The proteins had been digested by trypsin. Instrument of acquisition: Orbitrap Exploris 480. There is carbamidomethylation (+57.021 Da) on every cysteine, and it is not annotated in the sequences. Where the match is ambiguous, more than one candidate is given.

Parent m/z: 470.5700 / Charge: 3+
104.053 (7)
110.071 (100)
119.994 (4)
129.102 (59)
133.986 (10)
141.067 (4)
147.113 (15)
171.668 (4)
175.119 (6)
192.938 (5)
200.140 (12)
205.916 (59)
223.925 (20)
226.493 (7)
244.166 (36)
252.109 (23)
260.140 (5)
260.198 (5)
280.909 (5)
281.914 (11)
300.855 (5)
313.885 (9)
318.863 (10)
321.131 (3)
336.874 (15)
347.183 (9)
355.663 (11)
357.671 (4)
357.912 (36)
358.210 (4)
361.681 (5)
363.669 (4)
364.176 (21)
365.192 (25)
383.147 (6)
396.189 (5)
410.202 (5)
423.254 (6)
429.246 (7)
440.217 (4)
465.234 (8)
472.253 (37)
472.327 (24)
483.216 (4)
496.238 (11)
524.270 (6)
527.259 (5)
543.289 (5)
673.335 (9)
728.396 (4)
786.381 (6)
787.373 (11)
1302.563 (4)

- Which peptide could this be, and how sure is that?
  HNIMKNENANPK [confident, 99%]

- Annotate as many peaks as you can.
  Imm-H (110.071) | y1-H2O (129.102) | y2 (244.166) | b3 (365.192) | b2 (252.109) | y1 (147.113) | b4 (496.238) | b3-H2O (347.183) | Imm-M (104.053) | y4 (429.246) | y7 (786.381) | y5 (543.289) | y3 (358.210)

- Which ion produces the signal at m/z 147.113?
  The peak at m/z 147.113 belongs to y1, i.e. the last residue (K), charge 1+.